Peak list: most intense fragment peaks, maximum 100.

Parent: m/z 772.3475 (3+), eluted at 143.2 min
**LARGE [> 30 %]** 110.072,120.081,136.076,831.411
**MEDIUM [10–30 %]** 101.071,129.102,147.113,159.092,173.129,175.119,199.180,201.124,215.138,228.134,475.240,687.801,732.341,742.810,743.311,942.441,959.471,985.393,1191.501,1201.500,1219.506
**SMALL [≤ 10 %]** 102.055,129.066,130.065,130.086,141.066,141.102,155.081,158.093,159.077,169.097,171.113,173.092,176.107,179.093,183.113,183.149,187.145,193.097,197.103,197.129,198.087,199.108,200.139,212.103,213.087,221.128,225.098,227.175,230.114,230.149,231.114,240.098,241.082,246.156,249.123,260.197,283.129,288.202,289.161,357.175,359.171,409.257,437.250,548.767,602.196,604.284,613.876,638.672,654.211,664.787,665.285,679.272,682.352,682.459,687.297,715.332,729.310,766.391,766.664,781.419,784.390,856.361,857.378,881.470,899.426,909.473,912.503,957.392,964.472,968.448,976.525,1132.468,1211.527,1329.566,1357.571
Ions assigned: 101.071 is immonium Q | 102.055 is immonium E | 110.072 is immonium H | 120.081 is immonium F | 136.076 is immonium Y | 158.093 is y1-17 | 159.092 is immonium W | 175.119 is y1 | 197.103 is internal SH-28 | 200.139 is internal QV-28 | 225.098 is internal SH | 228.134 is internal QV | 231.114 is a2 | 289.161 is y2 | 357.175 is internal VQE | 475.240 is y3 | 548.767 is y8^2 | 604.284 is y4 | 732.341 is y5 | 742.810 is b11^2 | 743.311 is b11^2 13C | 766.664 is precursor-17^3 | 831.411 is y6 | 856.361 is b6 | 857.378 is y13-17^2 | 942.441 is y7-17 | 959.471 is y7 | 985.393 is b7 | 1132.468 is b8 | 1191.501 is a9 | 1201.500 is b9-18 | 1219.506 is b9
ID: [Gln->pyro-Glu]-QFYYRDEFSHQVQEWNR [99%]
Molecular formula: C106H139N29O31 | Calculated mass: 2314.0192 Da | Mass error: +0.6 ppm | Order taken from the database: Q1-D6

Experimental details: organism=Homo sapiens. Recorded for this sample: material: peripheral blood mononuclear cells; treatment: inflammatory stimulation; extract: nuclear proteins; method: Q Exactive LC-MS/MS. Digestion protease: trypsin. The data were collected using HCD fragmentation.